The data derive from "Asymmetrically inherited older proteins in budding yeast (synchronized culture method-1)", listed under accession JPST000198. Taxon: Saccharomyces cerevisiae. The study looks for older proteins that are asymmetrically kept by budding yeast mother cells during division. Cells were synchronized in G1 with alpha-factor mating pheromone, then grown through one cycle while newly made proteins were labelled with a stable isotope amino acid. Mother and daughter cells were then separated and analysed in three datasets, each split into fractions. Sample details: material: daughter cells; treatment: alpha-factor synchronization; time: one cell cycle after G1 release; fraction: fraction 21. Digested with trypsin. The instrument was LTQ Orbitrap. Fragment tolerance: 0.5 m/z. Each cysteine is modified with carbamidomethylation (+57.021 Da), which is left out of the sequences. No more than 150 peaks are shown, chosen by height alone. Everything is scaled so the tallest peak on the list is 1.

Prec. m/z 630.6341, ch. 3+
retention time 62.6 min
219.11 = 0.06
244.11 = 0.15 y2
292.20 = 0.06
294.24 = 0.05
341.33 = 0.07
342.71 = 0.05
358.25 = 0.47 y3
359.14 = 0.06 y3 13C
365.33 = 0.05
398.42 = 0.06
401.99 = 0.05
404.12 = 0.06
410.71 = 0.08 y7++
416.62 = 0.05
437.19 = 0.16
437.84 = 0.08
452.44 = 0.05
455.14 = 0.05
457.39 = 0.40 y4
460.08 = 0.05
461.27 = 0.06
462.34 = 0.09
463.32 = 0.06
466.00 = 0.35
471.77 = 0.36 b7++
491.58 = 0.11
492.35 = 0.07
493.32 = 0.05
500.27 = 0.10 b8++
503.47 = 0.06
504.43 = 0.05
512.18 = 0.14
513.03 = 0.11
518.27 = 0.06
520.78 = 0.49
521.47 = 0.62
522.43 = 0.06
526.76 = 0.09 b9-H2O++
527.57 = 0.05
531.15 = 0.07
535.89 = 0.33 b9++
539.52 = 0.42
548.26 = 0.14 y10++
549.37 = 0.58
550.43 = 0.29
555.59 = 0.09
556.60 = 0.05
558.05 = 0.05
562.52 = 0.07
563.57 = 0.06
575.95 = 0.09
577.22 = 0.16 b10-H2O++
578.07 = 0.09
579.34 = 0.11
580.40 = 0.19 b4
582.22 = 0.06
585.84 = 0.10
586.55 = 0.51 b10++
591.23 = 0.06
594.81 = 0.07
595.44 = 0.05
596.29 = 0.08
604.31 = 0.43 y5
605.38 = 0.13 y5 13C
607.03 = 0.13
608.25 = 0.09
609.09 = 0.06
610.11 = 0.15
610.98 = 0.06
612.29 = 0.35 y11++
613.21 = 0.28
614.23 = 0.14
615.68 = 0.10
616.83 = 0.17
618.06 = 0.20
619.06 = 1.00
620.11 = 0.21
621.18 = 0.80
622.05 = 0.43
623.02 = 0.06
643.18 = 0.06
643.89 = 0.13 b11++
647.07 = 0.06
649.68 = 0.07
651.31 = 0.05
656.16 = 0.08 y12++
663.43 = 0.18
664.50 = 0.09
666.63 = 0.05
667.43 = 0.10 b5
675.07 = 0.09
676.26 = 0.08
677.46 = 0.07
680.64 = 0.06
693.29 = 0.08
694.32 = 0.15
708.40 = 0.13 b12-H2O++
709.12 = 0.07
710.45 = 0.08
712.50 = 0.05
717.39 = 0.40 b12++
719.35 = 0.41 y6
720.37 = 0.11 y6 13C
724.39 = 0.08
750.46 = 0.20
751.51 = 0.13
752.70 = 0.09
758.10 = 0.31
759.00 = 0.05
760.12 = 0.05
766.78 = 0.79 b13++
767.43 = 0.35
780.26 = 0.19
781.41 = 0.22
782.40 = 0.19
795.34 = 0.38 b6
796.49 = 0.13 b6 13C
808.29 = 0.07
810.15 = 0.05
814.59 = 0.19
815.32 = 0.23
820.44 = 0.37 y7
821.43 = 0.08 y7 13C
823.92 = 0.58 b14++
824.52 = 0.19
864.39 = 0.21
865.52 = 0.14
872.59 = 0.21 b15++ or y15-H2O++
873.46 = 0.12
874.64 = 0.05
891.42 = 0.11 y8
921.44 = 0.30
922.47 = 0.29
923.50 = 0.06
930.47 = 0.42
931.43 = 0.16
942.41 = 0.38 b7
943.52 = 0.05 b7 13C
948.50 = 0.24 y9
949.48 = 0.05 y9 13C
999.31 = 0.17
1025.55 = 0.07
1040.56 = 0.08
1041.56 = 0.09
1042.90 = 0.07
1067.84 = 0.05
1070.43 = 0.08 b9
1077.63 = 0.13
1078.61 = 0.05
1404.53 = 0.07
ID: KQYCSQFGATDFVNPK
Reliability: 99%
Could also be: none in contention
Formula: C84H124N22O26S
Calculated monoisotopic mass: 1888.8778 Da
Measured neutral mass: 1888.880 Da
Residues whose order the peaks leave open: K1-C4, P15-K16